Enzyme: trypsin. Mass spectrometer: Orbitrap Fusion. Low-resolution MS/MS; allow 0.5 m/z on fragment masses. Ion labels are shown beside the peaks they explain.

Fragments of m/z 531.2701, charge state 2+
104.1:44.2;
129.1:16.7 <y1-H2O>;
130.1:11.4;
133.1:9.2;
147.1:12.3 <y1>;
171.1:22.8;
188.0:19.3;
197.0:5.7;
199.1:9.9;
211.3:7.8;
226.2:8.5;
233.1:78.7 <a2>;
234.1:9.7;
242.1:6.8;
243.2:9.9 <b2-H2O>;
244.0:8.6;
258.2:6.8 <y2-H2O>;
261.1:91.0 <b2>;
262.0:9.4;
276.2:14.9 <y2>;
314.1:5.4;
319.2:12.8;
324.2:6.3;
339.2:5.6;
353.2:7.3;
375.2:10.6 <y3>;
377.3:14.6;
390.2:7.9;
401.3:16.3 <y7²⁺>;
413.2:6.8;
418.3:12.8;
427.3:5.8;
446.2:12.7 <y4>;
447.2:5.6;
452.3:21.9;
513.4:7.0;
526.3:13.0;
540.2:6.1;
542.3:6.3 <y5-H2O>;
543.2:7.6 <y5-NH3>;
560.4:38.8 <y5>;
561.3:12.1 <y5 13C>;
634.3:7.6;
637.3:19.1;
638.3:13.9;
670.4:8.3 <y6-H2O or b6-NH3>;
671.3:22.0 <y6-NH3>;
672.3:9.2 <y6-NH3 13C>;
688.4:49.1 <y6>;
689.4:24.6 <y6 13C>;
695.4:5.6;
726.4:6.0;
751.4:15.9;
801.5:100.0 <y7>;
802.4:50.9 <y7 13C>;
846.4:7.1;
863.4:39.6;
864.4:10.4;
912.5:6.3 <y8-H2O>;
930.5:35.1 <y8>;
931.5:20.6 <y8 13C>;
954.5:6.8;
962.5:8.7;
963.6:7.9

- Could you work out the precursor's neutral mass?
  M = (m/z − 1.00728) × 2 = 1060.526 Da.

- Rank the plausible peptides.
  {"MEIQNAVEK": "very high"}

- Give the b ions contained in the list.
  b2.

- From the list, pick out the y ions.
  y1, y2, y3, y4, y5, y6, y7 and y8.

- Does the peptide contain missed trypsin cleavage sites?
  Count: 0.

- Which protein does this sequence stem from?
  Roadblock/LAMTOR2 domain-containing protein (Nmar_0196, A9A1X1), residues 1 to 9.